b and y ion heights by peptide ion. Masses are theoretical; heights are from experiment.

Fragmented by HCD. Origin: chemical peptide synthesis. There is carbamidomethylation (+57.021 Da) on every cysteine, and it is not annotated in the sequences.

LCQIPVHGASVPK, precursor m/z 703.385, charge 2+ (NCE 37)
147.113/19 "y1"
244.166/99 "y2"
274.122/100 "b2"
343.234/4 "y3"
348.195/5 "y7++"
397.730/1 "y8++"
402.181/88 "b3"
430.266/4 "y4"
446.256/5 "y9++"
501.303/4 "y5"
502.798/1 "y10++"
515.265/10 "b4"
532.271/6 "b10++"
558.325/24 "y6"
612.317/5 "b5"
630.332/77 "b12++"
695.383/20 "y7"
794.452/5 "y8"
848.445/5 "b7"
891.505/74 "y9"
905.466/3 "b8"
976.503/4 "b9"
1004.589/9 "y10"
1063.535/7 "b10"
1132.647/3 "y11"
1162.604/2 "b11"

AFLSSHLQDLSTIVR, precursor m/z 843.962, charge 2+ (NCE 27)
175.119/29 "y1"
219.113/43 "b2"
332.197/29 "b3"
575.351/29 "y5"
591.336/71 "y10++"
634.852/57 "y11++"
643.320/43 "b6"
678.367/86 "y12++"
688.435/57 "y6"
734.910/86 "y13++"
756.404/57 "b7"
803.462/43 "y7"
808.444/29 "y14++"
884.462/57 "b8"
931.521/100 "y8"
999.489/43 "b9"
1044.605/86 "y9"
1112.573/29 "b10"
1181.664/43 "y10"
1268.696/29 "y11"
1355.728/43 "y12"

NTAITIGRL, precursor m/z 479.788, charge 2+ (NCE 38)
132.102/15 "y1"
216.098/55 "b2"
287.135/10 "b3"
288.203/3 "y2"
345.224/23 "y3"
458.309/19 "y4"
559.356/100 "y5"
672.440/47 "y6"
743.477/50 "y7"
844.525/3 "y8"

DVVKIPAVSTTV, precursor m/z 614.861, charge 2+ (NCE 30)
118.086/18 "y1"
215.103/41 "b2"
219.134/100 "y2"
314.171/25 "b3"
320.182/9 "y3"
362.224/4 "b7++"
407.214/9 "y4"
411.758/32 "b8++"
442.266/42 "b4"
455.274/11 "b9++"
506.282/7 "y5"
555.350/54 "b5"
652.403/4 "b6"
674.372/24 "y7"
723.440/53 "b7"
787.456/9 "y8"
822.508/68 "b8"
909.540/23 "b9"
915.551/10 "y9"
1010.588/23 "b10"
1014.619/13 "y10"

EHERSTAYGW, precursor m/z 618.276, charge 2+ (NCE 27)
205.097/60 "y1"
262.119/100 "y2"
267.109/19 "b2"
370.670/4 "b6++"
396.151/3 "b3"
406.188/21 "b7++"
425.182/21 "y3"
487.720/25 "b8++"
496.219/3 "y4"
516.231/35 "b9++"
552.253/4 "b4"
553.754/19 "y9++"
597.267/1 "y5"
639.284/3 "b5"
740.332/8 "b6"
811.369/56 "b7"
840.400/9 "y7"
969.442/29 "y8"
974.433/67 "b8"
1031.454/61 "b9"
1106.501/2 "y9"

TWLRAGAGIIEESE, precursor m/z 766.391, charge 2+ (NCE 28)
148.060/73 "y1"
235.092/100 "y2"
288.134/25 "b2"
364.135/11 "y3"
463.764/19 "b9++"
493.178/12 "y4"
520.306/12 "b10++"
557.319/9 "b4"
584.827/17 "b11++"
606.262/13 "y5"
692.865/13 "b13++"
756.415/19 "b7"
813.437/21 "b8"
926.521/86 "b9"
1039.605/73 "b10"
1131.564/9 "y11"
1168.647/49 "b11"
1244.648/15 "y12"
1297.690/36 "b12"

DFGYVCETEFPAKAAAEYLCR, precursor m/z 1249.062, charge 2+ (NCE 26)
175.119/7 "y1"
320.124/18 "b3"
335.150/7 "y2"
448.234/12 "y3"
483.187/38 "b4"
582.256/24 "b5"
611.297/30 "y4"
698.856/3 "y12++"
740.340/13 "y5"
742.286/10 "b6"
811.377/17 "y6"
813.901/6 "y14++"
871.329/13 "b7"
878.422/6 "y15++"
882.414/30 "y7"
953.451/47 "y8"
958.438/65 "y16++"
972.377/6 "b8"
1007.972/44 "y17++"
1081.546/17 "y9"
1089.503/8 "y18++"
1101.419/22 "b9"
1118.014/43 "y19++"
1152.583/13 "y10"
1191.548/100 "y20++"
1248.488/25 "b10"
1396.704/63 "y12"
1525.747/26 "y13"
1615.710/12 "b14"
1626.794/31 "y14"
1686.747/7 "b15"
1755.837/16 "y15"
1886.827/7 "b17"
1915.868/25 "y16"